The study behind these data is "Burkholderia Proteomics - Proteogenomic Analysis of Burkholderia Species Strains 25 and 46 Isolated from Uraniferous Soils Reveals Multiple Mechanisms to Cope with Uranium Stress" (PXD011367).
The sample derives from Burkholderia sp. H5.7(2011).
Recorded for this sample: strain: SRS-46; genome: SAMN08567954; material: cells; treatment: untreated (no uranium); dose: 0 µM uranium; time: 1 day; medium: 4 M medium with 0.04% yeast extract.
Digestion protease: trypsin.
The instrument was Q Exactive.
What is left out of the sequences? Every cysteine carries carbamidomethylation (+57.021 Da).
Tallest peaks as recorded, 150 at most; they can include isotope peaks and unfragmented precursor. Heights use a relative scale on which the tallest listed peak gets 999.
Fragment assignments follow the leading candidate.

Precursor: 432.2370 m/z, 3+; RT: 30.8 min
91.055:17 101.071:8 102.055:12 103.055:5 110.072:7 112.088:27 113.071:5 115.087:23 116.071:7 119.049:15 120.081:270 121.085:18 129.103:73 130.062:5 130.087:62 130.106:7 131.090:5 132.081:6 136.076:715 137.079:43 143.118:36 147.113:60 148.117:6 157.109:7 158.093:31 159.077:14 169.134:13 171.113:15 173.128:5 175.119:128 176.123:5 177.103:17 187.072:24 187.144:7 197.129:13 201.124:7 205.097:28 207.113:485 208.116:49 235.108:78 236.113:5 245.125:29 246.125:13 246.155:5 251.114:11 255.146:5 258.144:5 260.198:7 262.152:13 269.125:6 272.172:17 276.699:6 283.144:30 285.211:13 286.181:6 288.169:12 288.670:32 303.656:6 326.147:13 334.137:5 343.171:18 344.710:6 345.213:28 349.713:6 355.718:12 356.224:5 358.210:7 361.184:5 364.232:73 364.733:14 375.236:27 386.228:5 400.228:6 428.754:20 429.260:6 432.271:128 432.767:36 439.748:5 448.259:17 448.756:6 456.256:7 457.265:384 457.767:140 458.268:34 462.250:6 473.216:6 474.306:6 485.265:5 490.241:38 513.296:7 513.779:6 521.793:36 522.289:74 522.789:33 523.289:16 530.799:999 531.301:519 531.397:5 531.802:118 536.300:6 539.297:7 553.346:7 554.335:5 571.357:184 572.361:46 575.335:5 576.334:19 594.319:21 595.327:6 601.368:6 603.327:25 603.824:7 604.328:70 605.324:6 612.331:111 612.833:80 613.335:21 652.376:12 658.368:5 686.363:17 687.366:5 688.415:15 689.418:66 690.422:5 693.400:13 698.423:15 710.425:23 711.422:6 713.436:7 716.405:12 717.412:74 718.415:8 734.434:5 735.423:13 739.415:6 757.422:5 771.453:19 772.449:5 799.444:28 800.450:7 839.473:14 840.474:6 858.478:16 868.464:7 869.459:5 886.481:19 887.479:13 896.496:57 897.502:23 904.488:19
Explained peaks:
ion	m/z
y1	175.119
y2	262.152
y3	375.236
y4	474.306
y5	571.357
y5²⁺	286.181
y6²⁺	364.232
y7²⁺	428.754
y8²⁺	457.265
y9²⁺	530.799
y10²⁺	612.331
b2	235.108
y1-H2O	157.109
y1-NH3	158.093
y2-NH3	245.125
y3-NH3	358.210
y5-H2O	553.346
y5-NH3	554.335
y6-NH3	710.425
y6-NH3²⁺	355.718
y7-NH3	839.473
y8-NH3	896.496
y8-H2O²⁺	448.259
y9-H2O²⁺	521.793
y9-NH3²⁺	522.289
y10-H2O²⁺	603.327
a2	207.113
int. GE-CO	159.077
int. PV-CO	169.134
int. LS-CO	173.128
int. FG-CO	177.103
int. GE	187.072
int. PV	197.129
int. LS	201.124
int. FG	205.097
int. FGE	334.137
int. GER	343.171
int. FGER	490.241
immonium E	102.055
immonium R-NH3	112.088
immonium F	120.081
immonium Y	136.076
immonium F 13C	121.085
immonium Y 13C	137.079
y1 13C	176.123
a2 13C	208.116
b2 13C	236.113
y6-NH3²⁺ 13C	356.224
y6²⁺ 13C	364.733
y7²⁺ 13C	429.260
y8²⁺ 13C	457.767
y8²⁺ 13C2	458.268
y9-NH3²⁺ 13C	522.789
y9-NH3²⁺ 13C2	523.289
y9²⁺ 13C	531.301
y9²⁺ 13C2	531.802
y5 13C	572.361
y10-H2O²⁺ 13C	603.824
y10²⁺ 13C	612.833
y10²⁺ 13C2	613.335
y6-NH3 13C	711.422
y7-NH3 13C	840.474
y8-NH3 13C	897.502
Proposed peptide: AYFGERPVLSR
Conf.: 0.99
Modifications: none
Monoisotopic mass: 1293.6830 Da
Mass error: +4.8 ppm
Matched intensity: 79%
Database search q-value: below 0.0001
Source protein: Phytanoyl-CoA dioxygenase (WM16_16170, A0A108CH14)
Neutral mass: 1293.689 Da
Order not shown by the fragments: none